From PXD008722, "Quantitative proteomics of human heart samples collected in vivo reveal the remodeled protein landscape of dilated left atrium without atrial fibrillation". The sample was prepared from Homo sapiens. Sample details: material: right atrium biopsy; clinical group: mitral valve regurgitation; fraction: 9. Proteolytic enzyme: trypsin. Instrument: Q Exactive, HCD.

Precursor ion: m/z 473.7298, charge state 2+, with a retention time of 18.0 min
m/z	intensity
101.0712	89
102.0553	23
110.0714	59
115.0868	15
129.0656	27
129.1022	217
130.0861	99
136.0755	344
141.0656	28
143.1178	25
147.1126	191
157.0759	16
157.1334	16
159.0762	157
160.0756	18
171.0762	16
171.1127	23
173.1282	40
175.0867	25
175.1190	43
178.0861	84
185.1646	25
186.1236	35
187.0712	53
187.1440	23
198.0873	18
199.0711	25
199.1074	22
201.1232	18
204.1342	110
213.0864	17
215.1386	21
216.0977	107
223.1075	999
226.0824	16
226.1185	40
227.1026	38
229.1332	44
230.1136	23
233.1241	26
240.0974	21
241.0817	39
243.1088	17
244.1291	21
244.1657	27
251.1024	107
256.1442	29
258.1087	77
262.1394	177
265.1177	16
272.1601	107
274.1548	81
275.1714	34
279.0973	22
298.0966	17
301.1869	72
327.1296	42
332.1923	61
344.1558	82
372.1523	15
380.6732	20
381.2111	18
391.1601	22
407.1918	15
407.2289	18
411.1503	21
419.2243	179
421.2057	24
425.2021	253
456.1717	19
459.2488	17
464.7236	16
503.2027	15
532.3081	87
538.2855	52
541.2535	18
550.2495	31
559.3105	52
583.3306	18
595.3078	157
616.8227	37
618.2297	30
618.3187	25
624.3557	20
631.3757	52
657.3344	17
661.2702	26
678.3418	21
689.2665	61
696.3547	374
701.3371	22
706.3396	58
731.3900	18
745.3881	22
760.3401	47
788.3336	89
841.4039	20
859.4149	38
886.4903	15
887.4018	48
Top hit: SYTGIYDK [almost certain]
Chemical formula: C43H63N9O15 | Backbone bonds with an ion: 7 of 7 | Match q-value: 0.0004 | From protein: Cardiomyopathy-associated protein 5 (CMYA5, Q8N3K9) | Location: 184-191 | Organism: Homo sapiens | Residues whose order the peaks leave open: none
Marked peaks:
m/z 129.1022: y1-H2O
m/z 130.0861: y1-NH3
m/z 136.0755: imm Y
m/z 141.0656: internal TG-H2O
m/z 143.1178: internal GI-CO
m/z 147.1126: y1
m/z 159.0762: internal TG
m/z 171.1127: internal GI
m/z 223.1075: a2
m/z 244.1291: y2-H2O
m/z 251.1024: b2
m/z 262.1394: y2
m/z 265.1177: internal YT
m/z 272.1601: internal TGI
m/z 279.0973: internal YD
m/z 391.1601: b4-H2O
m/z 407.1918: y3-H2O
m/z 421.2057: y7-H2O++
m/z 425.2021: y3
m/z 464.7236: precursor-H2O++
m/z 538.2855: y4
m/z 595.3078: y5
m/z 678.3418: y6-H2O
m/z 696.3547: y6
m/z 841.4039: y7-H2O
m/z 859.4149: y7